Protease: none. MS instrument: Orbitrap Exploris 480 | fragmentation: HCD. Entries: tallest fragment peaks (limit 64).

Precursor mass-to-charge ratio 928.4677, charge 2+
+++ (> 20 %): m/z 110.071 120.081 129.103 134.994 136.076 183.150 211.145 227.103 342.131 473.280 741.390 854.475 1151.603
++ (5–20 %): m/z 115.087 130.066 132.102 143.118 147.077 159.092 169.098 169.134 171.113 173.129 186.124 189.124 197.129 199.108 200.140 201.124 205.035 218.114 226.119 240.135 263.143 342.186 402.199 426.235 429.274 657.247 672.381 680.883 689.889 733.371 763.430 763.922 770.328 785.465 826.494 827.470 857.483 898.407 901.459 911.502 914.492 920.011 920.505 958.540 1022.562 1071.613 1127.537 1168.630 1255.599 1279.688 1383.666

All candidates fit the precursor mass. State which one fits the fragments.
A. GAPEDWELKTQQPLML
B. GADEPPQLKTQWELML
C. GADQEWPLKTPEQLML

It's A: GAPEDWELKTQQPLML. The b and y ions that match come to 8 for A, 2 for B and 2 for C.

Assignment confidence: 99%
Peak assignments: y4 = 473.280; y2 = 263.143; b11 = 1255.599; immonium W = 159.092; b12 = 1383.666; y8 = 958.540; b3 = 226.119; b10 = 1127.537; y1 = 132.102